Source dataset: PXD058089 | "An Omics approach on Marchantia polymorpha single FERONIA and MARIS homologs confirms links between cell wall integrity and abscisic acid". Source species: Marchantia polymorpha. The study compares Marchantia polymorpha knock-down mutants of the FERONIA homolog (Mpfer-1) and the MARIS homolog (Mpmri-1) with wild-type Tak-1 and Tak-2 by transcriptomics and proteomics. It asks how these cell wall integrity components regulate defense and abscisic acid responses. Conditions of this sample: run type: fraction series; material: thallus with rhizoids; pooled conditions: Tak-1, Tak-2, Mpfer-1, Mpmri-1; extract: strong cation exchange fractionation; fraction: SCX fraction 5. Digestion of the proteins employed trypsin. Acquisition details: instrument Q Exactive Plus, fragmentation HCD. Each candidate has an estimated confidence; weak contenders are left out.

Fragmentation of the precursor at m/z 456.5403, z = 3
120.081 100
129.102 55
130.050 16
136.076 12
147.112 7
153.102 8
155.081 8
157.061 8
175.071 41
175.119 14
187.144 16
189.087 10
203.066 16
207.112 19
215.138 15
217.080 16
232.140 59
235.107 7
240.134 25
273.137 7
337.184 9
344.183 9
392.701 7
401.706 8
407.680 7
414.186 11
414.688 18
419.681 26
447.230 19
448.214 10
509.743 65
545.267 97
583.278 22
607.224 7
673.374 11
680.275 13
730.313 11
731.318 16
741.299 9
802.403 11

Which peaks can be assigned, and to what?
175.119 y1; 232.140 y2; 448.214 y4; 545.267 y5; 273.137 y5++; 337.184 y6++; 802.403 y7; 401.706 y7++; 509.743 y9++; 583.278 y10++; 203.066 b2; 392.701 y7-H2O++; 175.071 a2; 189.087 int SE-CO; 207.112 int SF-CO; 217.080 int SE; 235.107 int SF; 120.081 immonium F

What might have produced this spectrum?
DSFSEEKPSEGR
P(correct): 99%

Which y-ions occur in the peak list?
y1, y2, y4, y5, y6, y7, y9 and y10.